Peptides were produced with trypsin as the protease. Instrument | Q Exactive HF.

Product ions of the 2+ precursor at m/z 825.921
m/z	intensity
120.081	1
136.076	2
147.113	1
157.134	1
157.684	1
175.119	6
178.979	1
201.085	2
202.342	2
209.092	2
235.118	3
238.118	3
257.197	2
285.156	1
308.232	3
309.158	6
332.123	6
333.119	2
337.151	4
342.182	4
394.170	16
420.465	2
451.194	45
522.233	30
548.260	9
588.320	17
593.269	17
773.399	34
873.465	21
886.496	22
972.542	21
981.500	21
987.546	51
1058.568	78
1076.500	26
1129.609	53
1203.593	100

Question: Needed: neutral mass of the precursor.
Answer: Using (m/z − 1.00728) × 2, the mass is 1649.827 Da.

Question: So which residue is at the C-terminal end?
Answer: R = arginine.

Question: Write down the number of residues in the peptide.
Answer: The peptide has 19 residues.

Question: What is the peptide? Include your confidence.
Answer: [Gln->pyro-Glu]-QPGAGGAAATLGGAGWAVR
Chance of being right: 0.99

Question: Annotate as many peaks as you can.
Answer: y1 +R (175.119); y5 (588.320); y8 +GGA (773.399); y9 +L (886.496); y10 +T (987.546); y11 +A (1058.568); y12 +A (1129.609); b2 +[Gln->pyro-Glu]-QP (209.092); b4 +GA (337.151); b5 +G (394.170); b6 +G (451.194); b7 +A (522.233); b8 +A (593.269); a3 (238.118); a4 (309.158)

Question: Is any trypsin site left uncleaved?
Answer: It has none.

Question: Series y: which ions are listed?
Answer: y1, y5, y8, y9, y10, y11 and y12.

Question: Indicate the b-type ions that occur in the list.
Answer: b2, b4, b5, b6, b7 and b8.